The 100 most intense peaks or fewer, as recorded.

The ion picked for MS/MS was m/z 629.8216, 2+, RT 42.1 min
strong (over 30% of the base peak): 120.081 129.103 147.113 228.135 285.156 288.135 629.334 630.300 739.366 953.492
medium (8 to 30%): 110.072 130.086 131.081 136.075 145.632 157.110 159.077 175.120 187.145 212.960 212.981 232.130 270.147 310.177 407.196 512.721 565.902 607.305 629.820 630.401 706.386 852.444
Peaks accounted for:
| m/z | ion |
|---|---|
| 120.081 | immonium F |
| 129.103 | y1-H2O |
| 739.366 | y6 |
| 288.135 | b3-H2O |
| 147.113 | y1 |
| 953.492 | y8 |
| 852.444 | y7 |
| 136.075 | immonium Y |
| 310.177 | y2 |
| 629.820 | prec(2+) |
| 131.081 | a2 |
| 159.077 | b2 |
| 607.305 | y5-NH3 |
| 130.086 | y1-NH3 |
| 407.196 | b4 |
Interpretation: GTFTLDGKEYK, very high, 99%
Modified residues: none
Elemental formula: C57H87N13O19
Calculated monoisotopic mass: 1257.6241 Da
Cleavages seen: 6 of 10
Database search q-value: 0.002
Protein's organism: Bos taurus
Neutral mass: 1257.629 Da
Order not shown by the fragments: G1-T2, D6-E9

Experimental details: This one is from Bos taurus. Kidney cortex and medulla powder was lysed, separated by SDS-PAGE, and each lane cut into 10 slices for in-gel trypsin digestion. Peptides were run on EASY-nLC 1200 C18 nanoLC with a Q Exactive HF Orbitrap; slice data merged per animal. Conditions of this sample: strain: German Holstein; material: kidney cortex and medulla; medium: total mixed ration, 15% crude protein. Digest: trypsin. Spectra were acquired on Q Exactive HF.